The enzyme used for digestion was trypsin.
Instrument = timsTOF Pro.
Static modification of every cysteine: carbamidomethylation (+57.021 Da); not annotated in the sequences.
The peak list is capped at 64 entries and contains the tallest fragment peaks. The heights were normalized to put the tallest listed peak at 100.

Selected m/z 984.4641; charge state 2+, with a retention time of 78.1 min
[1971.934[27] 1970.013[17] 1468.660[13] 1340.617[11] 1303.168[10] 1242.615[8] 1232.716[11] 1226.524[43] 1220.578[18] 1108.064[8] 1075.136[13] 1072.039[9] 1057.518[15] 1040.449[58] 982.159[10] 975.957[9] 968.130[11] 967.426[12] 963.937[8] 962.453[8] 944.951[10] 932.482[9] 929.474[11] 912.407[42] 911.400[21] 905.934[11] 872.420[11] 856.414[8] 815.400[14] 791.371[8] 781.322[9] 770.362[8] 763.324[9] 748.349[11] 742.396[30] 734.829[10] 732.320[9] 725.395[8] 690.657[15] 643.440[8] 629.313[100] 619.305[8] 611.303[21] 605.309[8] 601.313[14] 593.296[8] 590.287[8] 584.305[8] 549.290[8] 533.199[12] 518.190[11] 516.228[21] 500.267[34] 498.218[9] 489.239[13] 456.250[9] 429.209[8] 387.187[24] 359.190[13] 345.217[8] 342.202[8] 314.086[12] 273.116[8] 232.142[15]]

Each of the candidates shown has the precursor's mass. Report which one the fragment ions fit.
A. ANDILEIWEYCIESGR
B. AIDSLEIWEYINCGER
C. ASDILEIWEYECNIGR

Candidate C, ASDILEIWEYECNIGR. Series b and y, matched ions: 1 for A, 13 for B and 15 for C.

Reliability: high
Peak labels:
- 232.142: y(2)+
- 342.202: internal DIL
- 359.190: a(4)+
- 387.187: b(4)+
- 500.267: b(5)+
- 611.303: b(6)-H2O+
- 619.305: y(5)+
- 629.313: b(6)+
- 734.829: y(11)++
- 742.396: b(7)+
- 748.349: y(6)+
- 791.371: y(12)++
- 911.400: y(7)+
- 975.957: parent-NH3++
- 1040.449: y(8)+
- 1057.518: b(9)+
- 1220.578: b(10)+
- 1226.524: y(9)+
- 1468.660: y(11)+